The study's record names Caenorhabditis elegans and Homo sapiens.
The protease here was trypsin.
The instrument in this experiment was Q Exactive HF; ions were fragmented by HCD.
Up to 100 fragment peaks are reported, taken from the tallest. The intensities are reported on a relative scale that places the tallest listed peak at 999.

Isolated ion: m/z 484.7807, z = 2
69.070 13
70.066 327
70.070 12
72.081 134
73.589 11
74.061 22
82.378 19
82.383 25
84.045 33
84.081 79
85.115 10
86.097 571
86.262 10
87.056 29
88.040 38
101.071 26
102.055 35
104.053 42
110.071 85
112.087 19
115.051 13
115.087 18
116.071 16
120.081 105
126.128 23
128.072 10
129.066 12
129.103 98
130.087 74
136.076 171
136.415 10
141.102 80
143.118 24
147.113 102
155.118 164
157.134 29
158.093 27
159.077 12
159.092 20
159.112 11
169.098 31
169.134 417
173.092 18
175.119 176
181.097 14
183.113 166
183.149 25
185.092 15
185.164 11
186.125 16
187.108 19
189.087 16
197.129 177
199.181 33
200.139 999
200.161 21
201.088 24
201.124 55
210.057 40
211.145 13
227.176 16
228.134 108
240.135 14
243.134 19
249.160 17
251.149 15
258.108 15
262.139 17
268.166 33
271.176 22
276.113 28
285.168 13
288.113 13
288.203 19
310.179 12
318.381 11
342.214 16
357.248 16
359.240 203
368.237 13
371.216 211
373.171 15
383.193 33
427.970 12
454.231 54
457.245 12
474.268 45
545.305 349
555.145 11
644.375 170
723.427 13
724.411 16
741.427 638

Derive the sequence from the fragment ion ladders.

Precursor (2+) at m/z 484.7807: neutral mass 967.547 Da.

From a start of water plus a proton (19.018), the y ions read from the C-terminal end:
y1 175.119: +156.101 = R
y2 288.203: +113.084 = L/I
y3 359.240: +71.037 = A
y4 474.268: +115.028 = D
y5 545.305: +71.037 = A
y6 644.375: +99.070 = V
y7 741.427: +97.052 = P
The gap from the last y ion to the whole peptide (MH+) is 227.13, which corresponds to a gap that could be A + R, or L/I + N, or Q + V

So far the sequence reads {227.13}PVADALR, with masses in place of the unread parts. Mass does not tell L from I, so L stands for either.

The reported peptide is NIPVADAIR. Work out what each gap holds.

The gap of 227.13 is NI, calculated 227.127.
Total: 967.545 Da calculated, 967.547 Da from the precursor.

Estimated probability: 99%
Peak identities: 200.139: a2; 741.427: y7; 86.097: imm L/I; 169.134: internal-PV-CO; 545.305: y5; 70.066: imm P; 371.216: y7++; 359.240: y3; 197.129: internal-PV; 175.119: y1; 644.375: y6; 72.081: imm V; 228.134: b2; 454.231: internal-PVADA; 474.268: y4; 88.040: imm D; 268.166: internal-PVA; 383.193: internal-PVAD; 87.056: a1; 158.093: y1-NH3; 183.149: internal-IP-CO; 271.176: y2-NH3; 288.203: y2; 112.087: imm R-NH3; 342.214: y3-NH3; 258.108: internal-ADA; 211.145: internal-IP; 457.245: y4-NH3